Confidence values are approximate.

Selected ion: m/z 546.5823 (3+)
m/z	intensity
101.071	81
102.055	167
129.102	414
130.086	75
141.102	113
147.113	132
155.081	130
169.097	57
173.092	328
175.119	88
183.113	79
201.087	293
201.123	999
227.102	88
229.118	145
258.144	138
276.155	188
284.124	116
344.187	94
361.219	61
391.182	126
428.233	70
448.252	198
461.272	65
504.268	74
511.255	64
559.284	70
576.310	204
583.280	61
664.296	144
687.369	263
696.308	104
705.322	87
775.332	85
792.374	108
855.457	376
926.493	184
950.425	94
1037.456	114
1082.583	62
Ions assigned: [(101.071, "Q immonium"), (102.055, "E immonium"), (129.102, "y1-H2O"), (130.086, "y1-NH3"), (147.113, "y1"), (201.123, "a2"), (229.118, "b2"), (258.144, "y2-H2O"), (276.155, "y2"), (391.182, "y3"), (504.268, "y4"), (583.280, "y10(2+)"), (664.296, "y5"), (696.308, "y12-H2O(2+)"), (950.425, "y8"), (1037.456, "y9")]
Rank 1: DLEDKSSAQC[+57.0215]IDEK (99%)
Modified residues: carbamidomethylation on C10 | Formula: C65H108N18O29S | Calculated mass: 1636.7250 Da | Intensity explained: 48% | Protein: Tektin-5 (TEKT5, Q96M29) | Observed mass: 1636.725 Da | Stretches of unproven order: D1-L2, E3-D4, S7-Q9

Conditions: The sample was taken from Homo sapiens. Sample conditions: material: ejaculated spermatozoa. Proteins were digested with trypsin. Fragmentation | HCD.